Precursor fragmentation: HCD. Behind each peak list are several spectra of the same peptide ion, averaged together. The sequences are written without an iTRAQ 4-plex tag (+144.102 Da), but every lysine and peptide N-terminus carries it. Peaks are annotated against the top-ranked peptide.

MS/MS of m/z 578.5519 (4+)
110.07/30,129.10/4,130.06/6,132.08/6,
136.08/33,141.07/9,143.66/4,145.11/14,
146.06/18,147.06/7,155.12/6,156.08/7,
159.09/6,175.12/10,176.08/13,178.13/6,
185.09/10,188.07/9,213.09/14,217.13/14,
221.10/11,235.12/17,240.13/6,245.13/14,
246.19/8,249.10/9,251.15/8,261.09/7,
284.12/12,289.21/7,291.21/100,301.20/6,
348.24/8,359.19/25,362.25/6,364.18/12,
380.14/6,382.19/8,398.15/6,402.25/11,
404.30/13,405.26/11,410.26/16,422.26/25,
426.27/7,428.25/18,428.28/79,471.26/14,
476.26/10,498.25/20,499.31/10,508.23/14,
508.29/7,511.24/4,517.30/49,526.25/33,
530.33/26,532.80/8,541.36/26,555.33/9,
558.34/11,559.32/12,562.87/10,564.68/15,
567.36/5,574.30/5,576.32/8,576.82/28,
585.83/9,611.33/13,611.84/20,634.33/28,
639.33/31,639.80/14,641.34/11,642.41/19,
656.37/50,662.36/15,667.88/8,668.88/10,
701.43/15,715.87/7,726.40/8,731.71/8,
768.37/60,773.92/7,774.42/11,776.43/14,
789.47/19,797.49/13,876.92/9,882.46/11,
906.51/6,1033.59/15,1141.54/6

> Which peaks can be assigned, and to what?
m/z 291.21: y1
m/z 428.28: y2
m/z 541.36: y3
m/z 642.41: y4
m/z 789.47: y5
m/z 1033.59: y7
m/z 517.30: y7^2
m/z 585.83: y8^2
m/z 715.87: y10^2
m/z 526.25: b3
m/z 639.33: b4
m/z 768.37: b5
m/z 1141.54: b8
m/z 639.80: b9^2
m/z 410.26: y2-18
m/z 508.29: y7-18^2
m/z 576.82: y8-18^2
m/z 641.34: y9-18^2
m/z 508.23: b3-18
m/z 876.92: b13-18^2
m/z 498.25: a3
m/z 611.33: a4
m/z 217.13: int(LM-28)
m/z 235.12: int(HP)
m/z 245.13: int(LM)
m/z 251.15: int(LH)
m/z 261.09: int(ME)
m/z 380.14: int(MEH-18)
m/z 382.19: int(HPF)
m/z 398.15: int(MEH)
m/z 511.24: int(LMEH)
m/z 110.07: H immonium
m/z 136.08: Y immonium
m/z 145.11: cleaved tag

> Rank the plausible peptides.
1) MSYLELMEHPFFTLHK [0.99]

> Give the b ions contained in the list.
b3, b4, b5, b8 and b9.

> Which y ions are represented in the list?
y1, y2, y3, y4, y5, y7, y8 and y10.